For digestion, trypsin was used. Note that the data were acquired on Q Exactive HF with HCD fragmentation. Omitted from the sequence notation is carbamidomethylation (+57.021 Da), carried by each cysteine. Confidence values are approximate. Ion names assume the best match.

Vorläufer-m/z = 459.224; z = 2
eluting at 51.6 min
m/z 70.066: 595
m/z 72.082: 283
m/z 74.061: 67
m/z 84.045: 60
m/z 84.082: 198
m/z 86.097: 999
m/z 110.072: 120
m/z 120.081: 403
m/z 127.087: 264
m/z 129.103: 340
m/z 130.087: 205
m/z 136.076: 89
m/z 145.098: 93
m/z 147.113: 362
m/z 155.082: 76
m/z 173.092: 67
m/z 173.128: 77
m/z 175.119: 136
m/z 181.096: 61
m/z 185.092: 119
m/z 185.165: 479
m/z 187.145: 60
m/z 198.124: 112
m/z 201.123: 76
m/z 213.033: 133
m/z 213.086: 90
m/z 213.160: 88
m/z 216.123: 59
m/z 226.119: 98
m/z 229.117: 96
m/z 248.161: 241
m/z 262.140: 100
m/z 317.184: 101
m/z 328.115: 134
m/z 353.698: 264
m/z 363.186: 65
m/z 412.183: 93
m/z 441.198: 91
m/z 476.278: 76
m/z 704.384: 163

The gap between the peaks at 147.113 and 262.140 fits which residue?
Here the gap is 115.027, a match for aspartate (D) with its residue mass of 115.027.

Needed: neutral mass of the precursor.
916.433 Da; that is (m/z − 1.00728) times 2.

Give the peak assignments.
| m/z | ion |
|---|---|
| 147.113 | y1 +K |
| 262.140 | y2 +D |
| 226.119 | b2 +QP |
| 412.183 | b4 +EG |
| 129.103 | y1-H2O |
| 130.087 | y1-NH3 |
| 198.124 | a2 |
| 70.066 | P immonium |
| 84.045 | E-H2O immonium |
| 84.082 | K-NH3 immonium |
| 86.097 | L/I immonium |

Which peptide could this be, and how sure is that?
QPEGMLDK
Estimated probability: 0.98

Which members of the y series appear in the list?
y1 and y2.